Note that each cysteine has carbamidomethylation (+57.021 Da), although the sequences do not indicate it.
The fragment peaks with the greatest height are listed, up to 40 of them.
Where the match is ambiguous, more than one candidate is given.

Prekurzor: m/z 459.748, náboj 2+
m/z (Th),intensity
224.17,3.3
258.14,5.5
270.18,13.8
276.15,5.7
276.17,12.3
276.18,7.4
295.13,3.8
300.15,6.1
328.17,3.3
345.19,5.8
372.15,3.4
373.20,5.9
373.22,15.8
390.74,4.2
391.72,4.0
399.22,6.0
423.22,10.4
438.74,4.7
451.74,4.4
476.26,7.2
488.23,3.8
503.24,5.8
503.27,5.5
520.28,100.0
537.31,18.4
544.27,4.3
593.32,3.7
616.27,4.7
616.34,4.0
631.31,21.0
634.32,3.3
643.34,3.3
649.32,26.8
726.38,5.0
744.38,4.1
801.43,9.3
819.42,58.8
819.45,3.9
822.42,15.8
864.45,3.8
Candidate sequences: {"VGLEPFKE": "99%"}
Chemical formula: C43H67N9O13; Theoretical neutral mass: 917.4858 Da; Intensity explained: 68%; Backbone bonds with an ion: 5 of 7; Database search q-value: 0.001; Protein match: Sulfite reductase, beta subunit (cysI, A0A0H3C5T3); Organism: Caulobacter vibrioides; Precursor neutral mass: 917.481 Da
Annotated peaks: 258.14 = y2-H2O; 270.18 = b3; 276.15 = y2; 276.17 = int FK; 373.22 = int PFK; 399.22 = b4; 423.22 = y3; 503.24 = y4-NH3; 520.28 = y4; 631.31 = y5-H2O; 643.34 = b6; 649.32 = y5; 744.38 = y6-H2O; 801.43 = y7-H2O; 819.42 = y7

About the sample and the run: The sample was sourced from Caulobacter vibrioides NA1000. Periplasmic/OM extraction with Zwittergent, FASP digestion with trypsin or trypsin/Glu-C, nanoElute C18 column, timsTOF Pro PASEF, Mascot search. Sample details: strain: NA1000; medium: PYE. Enzyme: trypsin. Instrument for these spectra: timsTOF Pro.